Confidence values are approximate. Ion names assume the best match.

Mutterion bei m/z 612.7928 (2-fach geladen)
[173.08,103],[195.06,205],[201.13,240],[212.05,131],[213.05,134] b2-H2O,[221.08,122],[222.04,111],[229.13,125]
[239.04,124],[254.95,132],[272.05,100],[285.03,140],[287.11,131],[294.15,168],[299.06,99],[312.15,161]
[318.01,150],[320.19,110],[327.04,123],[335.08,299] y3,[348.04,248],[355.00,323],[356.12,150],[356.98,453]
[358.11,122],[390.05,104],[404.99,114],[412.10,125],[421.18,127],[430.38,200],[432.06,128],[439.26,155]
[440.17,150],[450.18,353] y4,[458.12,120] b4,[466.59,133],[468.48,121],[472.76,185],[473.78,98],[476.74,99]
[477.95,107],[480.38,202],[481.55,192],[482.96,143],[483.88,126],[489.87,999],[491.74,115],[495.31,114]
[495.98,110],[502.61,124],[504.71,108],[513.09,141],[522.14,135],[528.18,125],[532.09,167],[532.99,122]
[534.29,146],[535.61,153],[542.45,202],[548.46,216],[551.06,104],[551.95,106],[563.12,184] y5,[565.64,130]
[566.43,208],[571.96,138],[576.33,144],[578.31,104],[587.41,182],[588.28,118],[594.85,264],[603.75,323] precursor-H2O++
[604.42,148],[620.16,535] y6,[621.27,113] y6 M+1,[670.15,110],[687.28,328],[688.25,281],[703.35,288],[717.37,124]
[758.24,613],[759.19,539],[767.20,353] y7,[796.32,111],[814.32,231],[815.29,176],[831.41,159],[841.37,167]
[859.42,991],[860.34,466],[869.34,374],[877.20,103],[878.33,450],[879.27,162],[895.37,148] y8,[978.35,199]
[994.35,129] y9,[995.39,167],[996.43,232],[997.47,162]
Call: ETVQM[+15.9949]GLDTSK (firm)
Monoisotopic mass: 1223.5704 Da | Backbone bonds with an ion: 7 of 10 | Neutral mass: 1223.571 Da

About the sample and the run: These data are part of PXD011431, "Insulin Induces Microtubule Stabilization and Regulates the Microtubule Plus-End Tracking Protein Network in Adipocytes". Species in the dataset: Rattus norvegicus and Mus musculus. The study asks how insulin regulates microtubules and the plus-end tracking protein network, centred on CLASP2 and G2L1, in 3T3-L1 adipocytes. Targeted phosphoproteomics of immunoprecipitated proteins in insulin-treated versus untreated cells, and G2L1 interactome studies, were done by gel-based LC-MS. Fragment m/z values are accurate only to about 0.5.